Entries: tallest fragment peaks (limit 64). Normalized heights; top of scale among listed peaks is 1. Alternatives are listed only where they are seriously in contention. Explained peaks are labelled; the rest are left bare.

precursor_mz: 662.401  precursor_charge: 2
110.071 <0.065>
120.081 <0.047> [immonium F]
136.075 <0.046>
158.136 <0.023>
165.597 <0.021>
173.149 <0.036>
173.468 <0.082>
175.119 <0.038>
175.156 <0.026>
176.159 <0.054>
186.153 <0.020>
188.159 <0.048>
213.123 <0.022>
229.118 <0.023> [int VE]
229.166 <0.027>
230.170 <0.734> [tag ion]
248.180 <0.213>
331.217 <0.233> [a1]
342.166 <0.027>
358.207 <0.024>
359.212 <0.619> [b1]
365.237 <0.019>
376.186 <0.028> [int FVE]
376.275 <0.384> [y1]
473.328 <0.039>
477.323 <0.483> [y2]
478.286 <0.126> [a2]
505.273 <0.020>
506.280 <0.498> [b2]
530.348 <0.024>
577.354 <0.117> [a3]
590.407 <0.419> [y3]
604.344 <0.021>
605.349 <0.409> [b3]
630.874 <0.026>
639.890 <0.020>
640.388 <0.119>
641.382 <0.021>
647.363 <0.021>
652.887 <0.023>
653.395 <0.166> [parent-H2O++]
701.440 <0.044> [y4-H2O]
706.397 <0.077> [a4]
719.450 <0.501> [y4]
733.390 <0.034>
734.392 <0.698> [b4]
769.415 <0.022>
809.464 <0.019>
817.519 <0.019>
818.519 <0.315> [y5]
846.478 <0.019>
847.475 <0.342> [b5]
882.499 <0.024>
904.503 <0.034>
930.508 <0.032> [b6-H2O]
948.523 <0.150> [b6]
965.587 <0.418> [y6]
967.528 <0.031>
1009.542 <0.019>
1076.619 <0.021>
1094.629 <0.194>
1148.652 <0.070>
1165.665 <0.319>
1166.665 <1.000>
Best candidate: [TMT6plex]-EFVEITK[TMT6plex]
Conf.: 0.99
Calculated monoisotopic mass: 1322.7851 Da; Explained intensity: 70%; Organism: Chaetomium thermophilum

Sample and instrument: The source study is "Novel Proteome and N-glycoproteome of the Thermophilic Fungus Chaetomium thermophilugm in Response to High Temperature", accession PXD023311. Organism of origin: Thermochaetoides thermophila. Conditions of this sample: strain: CGMCC 3.17990; material: mycelium; medium: CCM medium; time: 3 days growth; temperature: 30, 50 and 55 °C mixed in one TMT set; fraction: 16. The protein sample was treated with trypsin for digestion. The measurements used Q Exactive Plus as the mass spectrometer and HCD for fragmentation.